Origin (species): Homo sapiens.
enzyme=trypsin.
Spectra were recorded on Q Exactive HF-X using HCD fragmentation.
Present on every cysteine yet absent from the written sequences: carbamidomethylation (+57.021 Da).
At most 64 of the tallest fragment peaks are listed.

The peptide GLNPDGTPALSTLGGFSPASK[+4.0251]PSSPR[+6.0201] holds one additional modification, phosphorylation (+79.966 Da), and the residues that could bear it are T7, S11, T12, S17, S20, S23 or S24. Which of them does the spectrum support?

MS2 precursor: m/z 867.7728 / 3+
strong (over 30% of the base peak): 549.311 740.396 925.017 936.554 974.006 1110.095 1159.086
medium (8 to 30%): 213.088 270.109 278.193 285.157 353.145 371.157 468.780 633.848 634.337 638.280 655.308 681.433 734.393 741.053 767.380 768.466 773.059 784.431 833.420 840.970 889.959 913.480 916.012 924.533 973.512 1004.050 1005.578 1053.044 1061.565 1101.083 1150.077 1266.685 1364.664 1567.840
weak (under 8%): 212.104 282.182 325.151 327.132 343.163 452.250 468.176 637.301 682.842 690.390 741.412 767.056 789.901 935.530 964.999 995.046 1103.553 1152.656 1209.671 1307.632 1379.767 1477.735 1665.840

The modified residue is S17: GLNPDGTPALSTLGGFS[+79.9663]PASK[+4.0251]PSSPR[+6.0201]. S17, not S20, is consistent with y9++ at 468.780, y7 at 768.466 and y9 at 936.554. Ion evidence (y10 at 1103.553, y13 at 1364.664 and y14 at 1477.735) fits S17, not T12. There is a fit between y10 at 1103.553, y13 at 1364.664 and y14 at 1477.735 and S17, and none between y10 at 1103.553, y13 at 1364.664 and y14 at 1477.735 and S11.

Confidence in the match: very strong
Fragment ions: [(212.104, "NP internal"), (213.088, "PD internal"), (270.109, "PDG internal"), (278.193, "y2"), (282.182, "PAL internal"), (285.157, "b3"), (327.132, "NPD internal"), (371.157, "PDGT internal"), (468.780, "y9++"), (549.311, "y5"), (633.848, "y13-H3PO4++"), (637.301, "b7-H2O"), (638.280, "b7-NH3"), (655.308, "b7"), (681.433, "y6"), (682.842, "y13++"), (690.390, "y14-H3PO4++"), (768.466, "y7"), (773.059, "y23+++"), (784.431, "y16-H3PO4++"), (789.901, "y15++"), (833.420, "y16++"), (840.970, "y17-H3PO4++"), (889.959, "y17++"), (925.017, "y19-H3PO4++"), (936.554, "y9"), (964.999, "y19-H2O++"), (974.006, "y19++"), (1004.050, "y21-H3PO4++"), (1005.578, "y10-H3PO4"), (1053.044, "y21++"), (1061.565, "y22-H3PO4++"), (1103.553, "y10"), (1110.095, "y23-H3PO4++"), (1150.077, "y23-H2O++"), (1152.656, "y11-H3PO4"), (1159.086, "y23++"), (1209.671, "y12-H3PO4"), (1266.685, "y13-H3PO4"), (1307.632, "y12"), (1364.664, "y13"), (1379.767, "y14-H3PO4"), (1477.735, "y14"), (1567.840, "y16-H3PO4"), (1665.840, "y16")]